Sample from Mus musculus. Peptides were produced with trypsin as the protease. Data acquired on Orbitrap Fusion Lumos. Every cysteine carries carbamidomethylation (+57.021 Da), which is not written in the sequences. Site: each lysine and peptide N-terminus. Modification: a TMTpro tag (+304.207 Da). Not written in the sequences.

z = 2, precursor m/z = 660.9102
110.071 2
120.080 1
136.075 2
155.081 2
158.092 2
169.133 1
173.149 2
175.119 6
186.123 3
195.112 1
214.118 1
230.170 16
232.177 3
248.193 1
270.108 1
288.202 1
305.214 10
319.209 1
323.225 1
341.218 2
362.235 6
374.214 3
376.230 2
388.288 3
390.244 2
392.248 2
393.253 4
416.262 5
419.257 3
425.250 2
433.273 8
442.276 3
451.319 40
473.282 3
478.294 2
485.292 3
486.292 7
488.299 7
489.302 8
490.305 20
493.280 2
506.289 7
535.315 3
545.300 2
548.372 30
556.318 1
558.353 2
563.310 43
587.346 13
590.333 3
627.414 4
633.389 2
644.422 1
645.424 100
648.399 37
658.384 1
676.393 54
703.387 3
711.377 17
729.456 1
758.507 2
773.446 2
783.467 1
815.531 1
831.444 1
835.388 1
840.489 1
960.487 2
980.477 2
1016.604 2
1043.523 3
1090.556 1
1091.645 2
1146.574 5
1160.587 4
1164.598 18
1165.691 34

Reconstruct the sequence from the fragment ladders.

Charge 2+ and m/z 660.9102 put the neutral mass of the precursor at 1319.806 Da.

From the C-terminus, the y series, with water plus one proton (19.018) as its origin:
y1 451.319: +432.301 = K(+304.21)
y2 548.372: +97.053 = P
y3 645.424: +97.052 = P
y4 758.507: +113.083 = L/I
y5 815.531: +57.024 = G
What remains between the final y ion and the whole peptide (MH+)? 505.28 = perhaps N + S, after taking off the terminal +304.21 (order unknown)

b series, read from the N-terminus, starting from a proton (1.007):
b1 362.235: +361.228 = G with the terminal +304.21
b2 419.257: +57.022 = G
b3 506.289: +87.032 = S
b4 563.310: +57.021 = G
b5 676.393: +113.083 = L/I
b6 773.446: +97.053 = P
Difference between MH+ less water and the last b ion: 529.36 = perhaps K(+304.21) + P (order unknown)

The peptide matched here is GGSGLPPK; its mass is calculated as 1319.806 Da. The steps do not tell L from I, so the letters chosen there are not shown by the ladders.

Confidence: almost certain
Labelled peaks:
- 195.112: internal PP
- 305.214: whole tag
- 362.235: b1
- 419.257: b2
- 451.319: y1
- 478.294: a3
- 506.289: b3
- 535.315: a4
- 545.300: b4-H2O
- 548.372: y2
- 563.310: b4
- 627.414: y3-H2O
- 645.424: y3
- 648.399: a5
- 658.384: b5-H2O
- 676.393: b5
- 758.507: y4
- 773.446: b6
- 815.531: y5